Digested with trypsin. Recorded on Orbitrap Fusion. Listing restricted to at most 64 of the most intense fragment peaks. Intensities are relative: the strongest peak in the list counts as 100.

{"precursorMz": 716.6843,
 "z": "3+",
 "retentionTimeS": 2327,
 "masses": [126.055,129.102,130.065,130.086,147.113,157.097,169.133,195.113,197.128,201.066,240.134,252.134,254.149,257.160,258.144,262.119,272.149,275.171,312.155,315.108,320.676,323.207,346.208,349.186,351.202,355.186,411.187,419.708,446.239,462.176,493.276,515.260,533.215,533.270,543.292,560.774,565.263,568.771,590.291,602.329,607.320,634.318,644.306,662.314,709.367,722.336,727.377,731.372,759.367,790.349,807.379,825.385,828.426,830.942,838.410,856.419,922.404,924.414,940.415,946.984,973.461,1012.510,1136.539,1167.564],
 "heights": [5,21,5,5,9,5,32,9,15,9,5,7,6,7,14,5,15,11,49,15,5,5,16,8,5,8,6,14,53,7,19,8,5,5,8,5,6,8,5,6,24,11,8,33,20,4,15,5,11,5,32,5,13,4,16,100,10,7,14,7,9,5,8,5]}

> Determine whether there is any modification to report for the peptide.
Yes - dioxidation on W15.

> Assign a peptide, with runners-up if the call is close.
GVPPPPGPPSEPVDW[Dioxidation]NFAQK [strong]

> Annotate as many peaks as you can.
129.102 → a2
130.086 → y1-NH3
147.113 → y1
157.097 → b2
252.134 → internal PPG
254.149 → b3
257.160 → y2-H2O
258.144 → y2-NH3
275.171 → y2
312.155 → internal PVD
323.207 → a4
346.208 → y3
349.186 → internal PPPG
351.202 → b4
411.187 → internal PPSE
446.239 → internal PPPPG
493.276 → y4
533.270 → internal PPGPPS
543.292 → internal PPPPGP
565.263 → internal PGPPSE
568.771 → y9++
590.291 → y5-NH3
602.329 → b7
607.320 → y5
825.385 → y6
922.404 → y7-H2O
940.415 → y7
1012.510 → b11
1136.539 → y9

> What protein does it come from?
Kinesin-like protein KIF1C (KIF1C, O43896), residues 610 to 629.

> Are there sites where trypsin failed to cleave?
None.

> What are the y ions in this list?
y1, y2, y3, y4, y5, y6, y7 and y9.